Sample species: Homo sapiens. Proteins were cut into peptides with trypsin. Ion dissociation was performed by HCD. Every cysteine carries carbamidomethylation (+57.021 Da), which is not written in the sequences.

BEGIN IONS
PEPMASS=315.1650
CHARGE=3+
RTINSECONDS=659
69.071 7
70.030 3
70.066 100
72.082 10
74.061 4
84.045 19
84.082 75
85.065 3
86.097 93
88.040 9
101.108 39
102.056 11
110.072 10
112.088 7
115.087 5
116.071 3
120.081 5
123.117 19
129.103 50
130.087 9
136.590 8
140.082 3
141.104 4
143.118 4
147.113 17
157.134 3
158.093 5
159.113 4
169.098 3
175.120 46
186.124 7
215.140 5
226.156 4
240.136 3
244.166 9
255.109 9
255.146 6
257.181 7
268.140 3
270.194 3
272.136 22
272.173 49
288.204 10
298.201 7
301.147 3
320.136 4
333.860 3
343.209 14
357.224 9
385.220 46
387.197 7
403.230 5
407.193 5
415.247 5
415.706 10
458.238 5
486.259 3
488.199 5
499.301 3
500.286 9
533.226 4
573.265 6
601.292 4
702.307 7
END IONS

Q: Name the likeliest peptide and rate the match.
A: {"IKEDDAPR": "very high"}

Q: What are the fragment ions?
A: 70.07 is P immonium, 84.05 is E-H2O immonium, 84.08 is K-NH3 immonium, 86.10 is L/I immonium, 88.04 is D immonium, 101.11 is K immonium, 102.06 is E immonium, 112.09 is R-NH3 immonium, 136.59 is y2^2+, 141.10 is internal-AP-CO, 158.09 is y1-NH3, 169.10 is internal-AP, 175.12 is y1, 255.15 is y2-NH3, 272.17 is y2, 301.15 is b5^2+, 343.21 is y3, 407.19 is y7-NH3^2+, 415.71 is y7^2+, 458.24 is y4, 486.26 is b4, 488.20 is internal-KEDD, 573.27 is y5, 601.29 is b5, 702.31 is y6